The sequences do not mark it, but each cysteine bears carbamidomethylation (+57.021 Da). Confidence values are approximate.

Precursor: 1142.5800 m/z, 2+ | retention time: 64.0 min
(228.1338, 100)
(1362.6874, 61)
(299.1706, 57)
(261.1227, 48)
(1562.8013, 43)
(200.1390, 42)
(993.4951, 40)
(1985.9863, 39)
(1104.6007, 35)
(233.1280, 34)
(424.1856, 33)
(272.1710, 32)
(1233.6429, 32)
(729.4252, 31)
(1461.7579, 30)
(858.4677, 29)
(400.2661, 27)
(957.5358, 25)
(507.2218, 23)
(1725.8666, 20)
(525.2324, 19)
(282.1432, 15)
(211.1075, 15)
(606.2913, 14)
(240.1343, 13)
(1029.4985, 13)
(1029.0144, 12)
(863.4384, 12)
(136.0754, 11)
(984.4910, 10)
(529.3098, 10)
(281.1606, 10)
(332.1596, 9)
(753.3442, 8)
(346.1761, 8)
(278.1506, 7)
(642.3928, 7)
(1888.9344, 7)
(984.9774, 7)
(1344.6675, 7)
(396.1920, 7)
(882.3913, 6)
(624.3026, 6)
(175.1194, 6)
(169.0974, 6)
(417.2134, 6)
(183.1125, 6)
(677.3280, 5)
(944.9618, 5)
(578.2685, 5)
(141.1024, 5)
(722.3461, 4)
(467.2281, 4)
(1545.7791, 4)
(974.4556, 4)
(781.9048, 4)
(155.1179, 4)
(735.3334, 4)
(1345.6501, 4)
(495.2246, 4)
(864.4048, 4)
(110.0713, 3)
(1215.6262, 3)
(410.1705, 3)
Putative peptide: NLAPYYTVEEFVESLEKPR [confident]
Mods: none
Theoretical neutral mass: 2283.1423 Da
Intensity explained: 87%
Backbone bonds with an ion: 17 of 18
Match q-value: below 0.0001
Identified fragments:
* 175.1194 = y1
* 272.1710 = y2
* 400.2661 = y3
* 529.3098 = y4
* 642.3928 = y5
* 729.4252 = y6
* 858.4677 = y7
* 957.5358 = y8
* 1104.6007 = y9
* 1233.6429 = y10
* 1362.6874 = y11
* 1461.7579 = y12
* 1562.8013 = y13
* 781.9048 = y13++
* 1725.8666 = y14
* 863.4384 = y14++
* 1888.9344 = y15
* 944.9618 = y15++
* 1985.9863 = y16
* 993.4951 = y16++
* 1029.0144 = y17++
* 228.1338 = b2
* 299.1706 = b3
* 722.3461 = b6
* 1215.6262 = y10-H2O
* 1344.6675 = y11-H2O
* 1345.6501 = y11-NH3
* 1545.7791 = y13-NH3
* 984.4910 = y16-H2O++
* 984.9774 = y16-NH3++
* 211.1075 = b2-NH3
* 281.1606 = b3-H2O
* 282.1432 = b3-NH3
* 200.1390 = a2
* 141.1024 = internal-AP-CO
* 169.0974 = internal-AP
* 233.1280 = internal-PY-CO
* 261.1227 = internal-PY
* 332.1596 = internal-APY
* 424.1856 = internal-PYY
* 495.2246 = internal-APYY
* 525.2324 = internal-PYYT
* 624.3026 = internal-PYYTV
* 753.3442 = internal-PYYTVE
* 136.0754 = imm(Y)

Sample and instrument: The protease used was trypsin. Tandem mass spectra were obtained on Q Exactive by means of HCD fragmentation.